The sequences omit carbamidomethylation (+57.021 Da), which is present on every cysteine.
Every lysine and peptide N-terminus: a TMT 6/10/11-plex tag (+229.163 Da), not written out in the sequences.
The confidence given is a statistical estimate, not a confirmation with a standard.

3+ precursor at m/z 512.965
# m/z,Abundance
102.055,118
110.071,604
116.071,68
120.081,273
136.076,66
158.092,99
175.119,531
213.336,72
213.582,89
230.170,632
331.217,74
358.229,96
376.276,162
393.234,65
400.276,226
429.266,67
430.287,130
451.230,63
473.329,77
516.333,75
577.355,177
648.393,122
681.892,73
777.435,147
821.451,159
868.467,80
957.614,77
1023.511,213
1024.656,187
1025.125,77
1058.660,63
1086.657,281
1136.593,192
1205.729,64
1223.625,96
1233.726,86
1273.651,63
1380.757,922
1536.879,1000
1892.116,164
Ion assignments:
175.119,y(1) +R
451.230,y(3) +FE
358.229,b(1) +Q
957.614,b(4) +LKE
1086.657,b(5) +E
1233.726,b(6) +F
681.892,b(7)^2 +E
158.092,y(1)-NH3
1058.660,a(5)
1205.729,a(6)
1536.879,prec
102.055,Imm-E
120.081,Imm-F
230.170,intact tag
Putative peptide: QLKEEFER (0.99)
PTMs: only the fixed ones
Calculated mass: 1535.8713 Da
Share of listed intensity explained: 44%
Bonds covered: 5 of 7
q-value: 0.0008
Protein: GRIP and coiled-coil domain-containing protein 1 (GCC1, Q96CN9)
Protein positions: 487-494
Order not fixed by the main ion series: L2-E4

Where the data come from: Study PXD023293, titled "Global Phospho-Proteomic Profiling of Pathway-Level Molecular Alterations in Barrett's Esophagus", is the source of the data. The specimen is from Homo sapiens. Sample details: material: esophageal biopsy; multiplexed: Barrett's esophagus, paired adjacent normal and non-Barrett's control biopsies. The peptides result from digestion with trypsin. Instrument for these spectra: Q Exactive HF-X. Peaks come from MaxQuant's processed lists, in which most multiply charged fragments are given as 1+.